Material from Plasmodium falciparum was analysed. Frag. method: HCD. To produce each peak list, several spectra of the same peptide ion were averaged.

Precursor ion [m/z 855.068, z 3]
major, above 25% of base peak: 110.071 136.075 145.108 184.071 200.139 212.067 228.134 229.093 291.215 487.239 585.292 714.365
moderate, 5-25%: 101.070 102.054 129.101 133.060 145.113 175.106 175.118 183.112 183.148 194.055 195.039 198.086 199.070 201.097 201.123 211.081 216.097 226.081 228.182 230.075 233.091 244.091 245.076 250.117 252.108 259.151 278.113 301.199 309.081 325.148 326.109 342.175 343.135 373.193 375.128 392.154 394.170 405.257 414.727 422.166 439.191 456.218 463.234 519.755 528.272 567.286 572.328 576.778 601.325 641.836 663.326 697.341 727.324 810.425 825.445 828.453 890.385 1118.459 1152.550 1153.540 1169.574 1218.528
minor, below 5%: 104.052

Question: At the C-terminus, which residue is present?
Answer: K, that is, lysine.

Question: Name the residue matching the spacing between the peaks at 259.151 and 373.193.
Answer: Taking the difference yields 114.042, in agreement with asparagine (N), residue mass 114.043.

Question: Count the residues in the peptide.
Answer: Residues: 18.

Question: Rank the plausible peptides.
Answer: [+144.1021]-NNNININNNIYNNYC[+57.0215]EM[+15.9949]K[+144.1021]
Assignment confidence: near certain

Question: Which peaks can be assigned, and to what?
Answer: y1 +K[+144.1021] 291.22, y3 +EM[+15.9949] 567.29, y4 +C[+57.0215] 727.32, y5 +Y 890.39, y7 +NN 1118.46, b1 +[+144.1021]-N 259.15, b2 +N 373.19, b3 +N 487.24, b5 +IN 714.37, b9 1169.57, y4-CH4SO 663.33, b5-NH3 697.34, b6-NH3 810.43, b9-NH3 1152.55, int(NNI) 342.18, int(NNN) 343.14, int(YNN) 392.15, int(NNIN) 456.22, immonium E 102.05, immonium M 104.05, immonium Y 136.08, whole tag 145.11, b9-NH3 isotope 1153.54

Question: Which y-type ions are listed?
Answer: y1, y3, y4, y5 and y7.

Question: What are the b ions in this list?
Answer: b1, b2, b3, b5 and b9.

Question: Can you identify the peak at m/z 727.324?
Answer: The peak at m/z 727.324 belongs to y4, i.e. the last 4 residues (CEMK), charge 1+.